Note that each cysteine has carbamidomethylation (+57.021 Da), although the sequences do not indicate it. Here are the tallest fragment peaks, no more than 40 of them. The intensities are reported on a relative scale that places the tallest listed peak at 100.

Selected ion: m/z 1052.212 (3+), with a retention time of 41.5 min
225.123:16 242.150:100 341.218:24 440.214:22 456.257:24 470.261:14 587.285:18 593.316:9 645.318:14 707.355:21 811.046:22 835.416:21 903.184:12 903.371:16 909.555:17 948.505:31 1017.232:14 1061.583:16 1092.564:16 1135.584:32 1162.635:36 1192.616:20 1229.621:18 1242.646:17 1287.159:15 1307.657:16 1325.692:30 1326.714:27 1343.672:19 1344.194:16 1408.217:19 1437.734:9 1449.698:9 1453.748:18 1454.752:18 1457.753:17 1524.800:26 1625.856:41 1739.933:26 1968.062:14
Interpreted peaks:
456.257 y4
593.316 y5
707.355 y6
835.416 y7
948.505 y8
1061.583 y9
1162.635 y10
1325.692 y11
1453.748 y12
1524.800 y13
1625.856 y14
1135.584 y21 2+
1242.646 y23 2+
242.150 b2
341.218 b3
470.261 b4
225.123 b2-NH3
1454.752 y12 isotope
Shortlist: {"LQVENSTLSSQSAALTAQYTLLQNHHTAK": 0.99}
Elemental formula: C135H220N40O47
Calculated mass: 3153.6055 Da
Explained intensity: 57%
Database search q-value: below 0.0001
Protein match: Protein Daple (CCDC88C, Q9P219)
Precursor neutral mass: 3153.614 Da
Residues whose order the peaks leave open: L1-Q2, N5-S6, T7-L8, S9-L15, H26-K29

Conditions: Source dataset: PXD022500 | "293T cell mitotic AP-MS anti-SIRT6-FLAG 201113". organism=Homo sapiens. Sample details: strain: HEK293T; material: cells; treatment: paclitaxel (mitotic arrest); time: mitosis; medium: DMEM with 10% fetal bovine serum; extract: anti-FLAG immunoprecipitation, in-gel digest. Digestion: trypsin. The mass spectrometer used was Q Exactive HF, with HCD as the fragmentation method.